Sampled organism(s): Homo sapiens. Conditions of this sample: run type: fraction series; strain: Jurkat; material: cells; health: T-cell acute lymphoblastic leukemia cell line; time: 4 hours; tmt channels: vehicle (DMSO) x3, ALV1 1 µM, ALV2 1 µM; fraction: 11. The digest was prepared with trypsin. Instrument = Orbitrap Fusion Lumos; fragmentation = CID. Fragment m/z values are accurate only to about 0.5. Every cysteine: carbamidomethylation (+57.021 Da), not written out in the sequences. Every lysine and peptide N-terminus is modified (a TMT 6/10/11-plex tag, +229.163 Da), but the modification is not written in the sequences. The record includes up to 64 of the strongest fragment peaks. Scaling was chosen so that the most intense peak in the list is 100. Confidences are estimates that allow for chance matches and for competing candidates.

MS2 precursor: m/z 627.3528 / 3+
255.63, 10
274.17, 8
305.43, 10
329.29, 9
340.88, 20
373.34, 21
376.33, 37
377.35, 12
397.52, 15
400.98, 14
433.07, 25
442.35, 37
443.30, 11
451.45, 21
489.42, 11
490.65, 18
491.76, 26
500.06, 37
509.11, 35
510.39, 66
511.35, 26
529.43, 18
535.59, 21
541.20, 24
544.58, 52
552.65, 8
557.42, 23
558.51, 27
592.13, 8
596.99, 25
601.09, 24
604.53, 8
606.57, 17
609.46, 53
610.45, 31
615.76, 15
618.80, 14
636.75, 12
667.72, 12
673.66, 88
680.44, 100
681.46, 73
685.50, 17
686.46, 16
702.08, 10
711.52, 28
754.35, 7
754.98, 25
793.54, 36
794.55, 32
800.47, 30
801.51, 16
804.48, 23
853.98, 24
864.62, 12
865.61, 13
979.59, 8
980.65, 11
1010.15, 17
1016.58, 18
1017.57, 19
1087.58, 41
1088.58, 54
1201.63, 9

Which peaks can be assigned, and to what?
y2 (274.17), y5^2+ (305.43), b1 (329.29), y6^2+ (340.88), y3 (373.34), y7^2+ (397.52), y8^2+ (433.07), b2 (442.35), b2 isotope (443.30), y9^2+ (490.65), b7-18^2+ (500.06), b7^2+ (509.11), y4 (510.39), y4 isotope (511.35), a3 (529.43), b8^2+ (544.58), b3 (557.42), b9^2+ (601.09), y5 (609.46), y6 (680.44), b4 (685.50), b12^2+ (754.35), y7 (793.54), b5 (800.47), b5 isotope (801.51), y8 (864.62), y9 (979.59), b7 (1016.58), b8 (1087.58)

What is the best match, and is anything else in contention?
VLDQDTDAIAVHVVR 99%

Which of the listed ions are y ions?
y2, y3, y4, y5, y6, y7, y8 and y9.

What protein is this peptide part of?
Neurobeachin-like protein 2 (NBEAL2, Q6ZNJ1), residues 372 to 386.